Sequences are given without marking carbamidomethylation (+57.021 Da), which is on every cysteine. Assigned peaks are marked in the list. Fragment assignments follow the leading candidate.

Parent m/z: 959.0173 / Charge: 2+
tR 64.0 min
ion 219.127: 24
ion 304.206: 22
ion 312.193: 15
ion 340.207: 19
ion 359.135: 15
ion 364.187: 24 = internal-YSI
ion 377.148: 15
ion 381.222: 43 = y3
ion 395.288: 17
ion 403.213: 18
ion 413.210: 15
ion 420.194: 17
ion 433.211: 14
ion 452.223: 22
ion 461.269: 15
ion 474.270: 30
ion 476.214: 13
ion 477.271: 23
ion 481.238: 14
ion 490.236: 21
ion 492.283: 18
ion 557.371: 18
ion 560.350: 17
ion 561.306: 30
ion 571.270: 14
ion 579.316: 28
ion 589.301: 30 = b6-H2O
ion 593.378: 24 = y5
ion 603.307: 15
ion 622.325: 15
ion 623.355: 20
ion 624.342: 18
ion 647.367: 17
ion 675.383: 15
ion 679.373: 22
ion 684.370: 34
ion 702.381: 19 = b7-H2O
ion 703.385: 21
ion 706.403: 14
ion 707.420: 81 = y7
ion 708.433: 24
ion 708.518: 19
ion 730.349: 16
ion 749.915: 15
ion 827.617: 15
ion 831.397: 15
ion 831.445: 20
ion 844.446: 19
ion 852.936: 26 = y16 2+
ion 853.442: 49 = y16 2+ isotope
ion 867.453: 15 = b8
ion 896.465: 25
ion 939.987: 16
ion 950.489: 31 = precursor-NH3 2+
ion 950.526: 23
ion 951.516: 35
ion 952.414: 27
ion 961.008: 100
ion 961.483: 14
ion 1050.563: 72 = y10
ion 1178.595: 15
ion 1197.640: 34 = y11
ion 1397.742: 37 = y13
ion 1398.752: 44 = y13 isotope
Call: LVGSYSIFTNQGGLVHPK (confidence 85%)
Modified residues: none; Chemical formula: C88H137N23O25; Calculated mass: 1916.0156 Da; Error: +2.3 ppm; Matched intensity: 34%; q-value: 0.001; Source protein: Eukaryotic translation initiation factor 6 (EIF6, A0A814GM82); Neutral mass: 1916.020 Da; Residues the ladder does not order: L1-V2, G3-Y5, S6-I7, T9-Q11, L14-V15, H16-K18

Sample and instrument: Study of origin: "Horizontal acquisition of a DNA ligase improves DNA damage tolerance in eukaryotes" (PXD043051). Taxon: Adineta vaga. Experimental condition: material: whole animal soluble protein extract. Cleaved with trypsin. Measured on timsTOF Pro.